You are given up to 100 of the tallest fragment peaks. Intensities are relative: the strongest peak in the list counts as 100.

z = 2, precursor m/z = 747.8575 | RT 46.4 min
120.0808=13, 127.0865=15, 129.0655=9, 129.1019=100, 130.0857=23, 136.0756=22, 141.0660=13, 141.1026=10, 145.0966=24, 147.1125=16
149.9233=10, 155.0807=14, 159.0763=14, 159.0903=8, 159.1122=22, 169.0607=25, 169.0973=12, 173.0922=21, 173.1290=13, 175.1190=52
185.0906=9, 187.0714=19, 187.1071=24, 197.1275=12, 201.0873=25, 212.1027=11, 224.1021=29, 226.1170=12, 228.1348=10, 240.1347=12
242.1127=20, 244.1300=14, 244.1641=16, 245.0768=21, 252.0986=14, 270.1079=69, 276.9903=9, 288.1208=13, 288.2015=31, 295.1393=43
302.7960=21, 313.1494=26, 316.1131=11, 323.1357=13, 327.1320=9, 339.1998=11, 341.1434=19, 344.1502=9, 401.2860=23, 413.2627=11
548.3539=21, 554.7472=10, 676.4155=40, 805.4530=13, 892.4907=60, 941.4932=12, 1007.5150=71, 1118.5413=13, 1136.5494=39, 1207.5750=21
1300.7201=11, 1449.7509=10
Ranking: {"EGTAEDSEQFIIR": 0.99}
Theoretical neutral mass: 1493.6998 Da
Mass error: +0.4 ppm
Bonds covered: 11 of 12
Matched peaks:
1007.52	y8
270.11	b3-18
892.49	y7
175.12	y1
676.42	y5
1136.55	y9
288.20	y2
169.06	b2-18
201.09	int AE
145.10	int TA-28
401.29	y3
173.09	int TA
1207.58	y10
245.08	int ED
548.35	y4
187.07	b2
341.14	b4-18
159.08	a2
155.08	int TA-18
288.12	b3
120.08	immonium F
1118.54	y9-18
805.45	y6
316.11	int AED

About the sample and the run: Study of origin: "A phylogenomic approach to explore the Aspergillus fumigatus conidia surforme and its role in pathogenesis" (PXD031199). Sample conditions: material: conidial surface peptides (trypsin shaving); medium: potato dextrose agar. Proteins were proteolysed with trypsin. Data acquired on Q Exactive HF.